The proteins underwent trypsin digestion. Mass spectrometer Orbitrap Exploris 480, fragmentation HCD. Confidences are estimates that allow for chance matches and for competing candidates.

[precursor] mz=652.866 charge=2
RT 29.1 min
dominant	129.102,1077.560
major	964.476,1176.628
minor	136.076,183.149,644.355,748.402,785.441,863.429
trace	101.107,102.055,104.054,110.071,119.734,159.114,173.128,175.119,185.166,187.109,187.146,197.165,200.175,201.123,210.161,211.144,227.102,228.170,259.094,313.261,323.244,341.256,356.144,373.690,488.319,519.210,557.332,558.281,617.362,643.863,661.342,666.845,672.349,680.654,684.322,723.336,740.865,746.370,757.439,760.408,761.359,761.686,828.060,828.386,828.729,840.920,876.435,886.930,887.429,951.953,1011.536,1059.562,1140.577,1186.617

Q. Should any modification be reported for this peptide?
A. No modification to report.

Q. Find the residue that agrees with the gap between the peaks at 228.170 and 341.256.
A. A gap of 113.086 fits leucine or isoleucine (L/I), residue mass 113.084.

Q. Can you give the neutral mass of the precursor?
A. Neutral mass: 1303.717 Da; formula: (m/z − 1.00728) × 2.

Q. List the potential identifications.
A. KVLTDMESLIR
Estimated probability: 99%

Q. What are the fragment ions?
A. a1 (101.107), imm(E) (102.055), imm(M) (104.054), SL-CO internal (173.128), y1 (175.119), a2 (200.175), SL internal (201.123), b2-H2O (210.161), b2-NH3 (211.144), b2 (228.170), a3 (313.261), b3-H2O (323.244), b3 (341.256), y4 (488.319), b5 (557.332), y5 (617.362), p-H2O²⁺ (643.863), p-NH3²⁺ (644.355), y6 (748.402), y7 (863.429), y8 (964.476), y9 (1077.560), y10 (1176.628)

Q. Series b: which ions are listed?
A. b2, b3 and b5.

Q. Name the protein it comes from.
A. NADH-quinone oxidoreductase subunit D (nuoD, B2ULZ0), residues 321 to 331.

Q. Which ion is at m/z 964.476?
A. Assignment for m/z 964.476: y8, i.e. the last 8 residues (TDMESLIR), charge 1+.